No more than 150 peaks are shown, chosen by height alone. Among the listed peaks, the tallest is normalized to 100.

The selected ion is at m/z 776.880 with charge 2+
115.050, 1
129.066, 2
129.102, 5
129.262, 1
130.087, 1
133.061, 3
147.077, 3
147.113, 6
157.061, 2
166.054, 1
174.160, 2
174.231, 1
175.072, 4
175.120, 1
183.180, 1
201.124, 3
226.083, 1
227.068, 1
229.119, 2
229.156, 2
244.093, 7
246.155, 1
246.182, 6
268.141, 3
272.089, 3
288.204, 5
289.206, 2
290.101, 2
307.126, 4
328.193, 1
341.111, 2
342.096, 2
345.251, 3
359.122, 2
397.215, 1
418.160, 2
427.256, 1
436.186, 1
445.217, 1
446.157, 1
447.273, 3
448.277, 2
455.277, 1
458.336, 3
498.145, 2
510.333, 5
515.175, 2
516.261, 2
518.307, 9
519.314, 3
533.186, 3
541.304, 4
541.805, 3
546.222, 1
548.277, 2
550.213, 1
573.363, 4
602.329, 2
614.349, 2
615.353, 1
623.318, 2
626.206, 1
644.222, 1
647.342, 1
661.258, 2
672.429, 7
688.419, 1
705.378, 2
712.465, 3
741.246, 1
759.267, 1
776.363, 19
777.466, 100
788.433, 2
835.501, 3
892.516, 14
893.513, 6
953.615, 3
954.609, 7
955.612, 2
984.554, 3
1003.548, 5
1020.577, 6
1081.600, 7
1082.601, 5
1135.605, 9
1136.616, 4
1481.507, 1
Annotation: y1-H2O 129.102 | y1-NH3 130.087 | a2 147.077 | y1 147.113 | b2-H2O 157.061 | b2 175.072 | internal DL-CO 201.124 | internal DL 229.119 | y2-NH3 229.156 | internal DQ 244.093 | y2 246.182 | b3-H2O 272.089 | b3 290.101 | y3 345.251 | internal DQD 359.122 | b4 418.160 | internal VDLV 427.256 | internal SDQD 446.157 | y4 458.336 | b5-H2O 515.175 | b5 533.186 | y5 573.363 | b6-NH3 644.222 | y6 672.429 | y7 835.501 | y8 892.516 | y8 isotope 893.513 | y9-NH3 1003.548 | y9 1020.577 | y10 1135.605 | y10 isotope 1136.616
Leading candidate: SSDQDQGYVDLVVK, 0.99
PTMs: none | Elemental formula: C66H105N17O26 | Calculated monoisotopic mass: 1551.7417 Da | Intensity explained: 33% | Bonds covered: 12 of 13 | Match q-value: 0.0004 | Source protein: NADH-cytochrome b5 reductase 2 (cyb5r2, Q0P487) | Precursor neutral mass: 1551.745 Da

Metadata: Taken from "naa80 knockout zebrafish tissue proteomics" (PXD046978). The analysed material came from Danio rerio. Zebrafish carrying CRISPR knockout alleles of naa80, the actin N-terminal acetyltransferase, were used to test whether Naa80 acetylates actins in vivo. Skeletal muscle, heart and gut from wild-type, heterozygous and homozygous (two allele) adult fish were analysed by shotgun proteomics to read actin N-terminal acetylation status. Conditions of this sample: material: gut; genotype: wild type. Digested with trypsin. The peptide ions were fragmented by HCD; the mass spectrometer was Orbitrap Exploris 480.